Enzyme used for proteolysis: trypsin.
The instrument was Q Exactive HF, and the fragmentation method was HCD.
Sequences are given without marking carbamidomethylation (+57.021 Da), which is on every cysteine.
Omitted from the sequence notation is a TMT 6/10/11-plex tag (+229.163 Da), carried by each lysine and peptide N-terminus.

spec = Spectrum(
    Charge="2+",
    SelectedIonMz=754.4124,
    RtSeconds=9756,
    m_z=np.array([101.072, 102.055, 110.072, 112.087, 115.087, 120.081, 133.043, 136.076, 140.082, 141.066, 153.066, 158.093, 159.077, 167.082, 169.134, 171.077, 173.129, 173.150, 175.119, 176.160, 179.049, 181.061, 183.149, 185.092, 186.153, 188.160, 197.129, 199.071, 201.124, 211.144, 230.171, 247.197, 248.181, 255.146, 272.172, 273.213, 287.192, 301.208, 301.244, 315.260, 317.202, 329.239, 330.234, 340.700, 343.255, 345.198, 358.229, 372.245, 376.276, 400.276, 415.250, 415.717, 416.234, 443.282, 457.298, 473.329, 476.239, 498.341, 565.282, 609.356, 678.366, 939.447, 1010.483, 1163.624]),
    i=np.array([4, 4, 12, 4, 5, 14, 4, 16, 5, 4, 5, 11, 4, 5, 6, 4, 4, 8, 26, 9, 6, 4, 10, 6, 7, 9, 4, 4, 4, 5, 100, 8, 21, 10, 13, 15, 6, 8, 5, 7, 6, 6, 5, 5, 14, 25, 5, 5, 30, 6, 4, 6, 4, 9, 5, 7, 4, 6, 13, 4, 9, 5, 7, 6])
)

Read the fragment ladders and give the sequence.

Precursor record: m/z 754.4124 | charge 2+ | neutral mass 1506.810 Da.

y ladder, read from the C-terminal end, beginning with water plus a proton (19.018):
y1 175.119: +156.101 = R
y2 272.172: +97.053 = P
y4 498.341: +226.169 = a gap consistent with L/I + L/I
y(n) 1163.624: +665.283 = a gap, not read here
Final y -> MH+: 344.19 = D with the terminal +229.16

Reading the b ions from the N-terminus, with a proton (1.007) as the start:
b1 345.198: +344.191 = D with the terminal +229.16
b3 565.282: +220.084 = tentatively G + Y, order unknown
b4 678.366: +113.084 = L/I
b6 939.447: +261.081 = tentatively C(+57.02) + T, or M(+15.99) + N, order unknown
b7 1010.483: +71.036 = A

What the steps support is D(220.084 Da)L(261.081 Da)A(226.169 Da)PR; they leave the rest open. Leu and Ile weigh the same, so both are written L.

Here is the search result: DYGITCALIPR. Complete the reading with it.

The gap of 220.084 is YG, calculated 220.085.
The gap of 261.081 is TC(cam), calculated 261.078.
The gap of 226.169 is LI, calculated 226.168.
Peptide mass: 1506.807 Da (calculated).

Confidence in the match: confident, 99%
Fragment matches:
m/z 175.12: y1
m/z 272.17: y2
m/z 498.34: y4
m/z 1163.62: y10
m/z 345.20: b1
m/z 565.28: b3
m/z 678.37: b4
m/z 939.45: b6
m/z 1010.48: b7
m/z 158.09: y1-NH3
m/z 255.15: y2-NH3
m/z 317.20: a1
m/z 112.09: immonium R-NH3
m/z 133.04: immonium C(cam)
m/z 136.08: immonium Y
m/z 230.17: tag ion